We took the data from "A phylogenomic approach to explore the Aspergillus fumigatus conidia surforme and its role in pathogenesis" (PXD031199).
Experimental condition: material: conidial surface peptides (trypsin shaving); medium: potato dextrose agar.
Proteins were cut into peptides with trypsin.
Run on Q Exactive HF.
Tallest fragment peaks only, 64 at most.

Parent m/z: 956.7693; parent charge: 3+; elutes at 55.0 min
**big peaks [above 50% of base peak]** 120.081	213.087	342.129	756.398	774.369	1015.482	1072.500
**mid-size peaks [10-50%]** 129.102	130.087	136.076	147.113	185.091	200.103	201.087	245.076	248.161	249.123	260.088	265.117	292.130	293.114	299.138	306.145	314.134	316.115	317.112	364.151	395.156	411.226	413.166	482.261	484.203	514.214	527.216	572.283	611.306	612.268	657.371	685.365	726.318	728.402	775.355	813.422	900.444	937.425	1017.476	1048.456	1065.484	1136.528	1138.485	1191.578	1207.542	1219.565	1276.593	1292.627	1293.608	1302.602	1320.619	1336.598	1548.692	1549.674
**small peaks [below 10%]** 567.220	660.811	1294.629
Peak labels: 120.081 imm(F); 213.087 internal PD; 1072.500 b11; 1015.482 b10; 342.129 internal PDE; 756.398 b7; 774.369 y6; 482.261 y4; 248.161 y2; 413.166 internal PDEA; 136.076 imm(Y); 937.425 y7; 1292.627 a13; 1548.692 y13; 1191.578 a12; 1320.619 b13; 685.365 b6; 1136.528 y9; 611.306 y5; 1219.565 b12; 411.226 y3; 364.151 internal YEA; 185.091 internal PD-CO; 813.422 b8; 572.283 b5; 147.113 y1; 657.371 a6; 484.203 internal PDEAA; 1065.484 y8; 293.114 internal YE; 316.115 internal DEA; 314.134 internal TPD; 1302.602 b13-H2O; 129.102 y1-H2O; 306.145 internal GFT; 249.123 internal FT; 527.216 internal YYEA; 1207.542 y10; 245.076 internal DE; 200.103 internal AQ; 728.402 a7; 900.444 b9; 1048.456 y8-NH3; 292.130 internal QY; 130.087 y1-NH3; 260.088 internal GSD; 201.087 internal EA; 317.112 internal GSDG; 726.318 y12^2; 265.117 internal YT; 1336.598 y11; 660.811 b13^2
Assignment: TARENLAGSDGFTPDEAAQYYEAYTK
Confidence: 99%
Next best: -
PTMs: none; Molecular formula: C125H182N32O46; Monoisotopic mass: 2867.2886 Da; Precursor mass error: -0.9 ppm; Matched intensity: 89%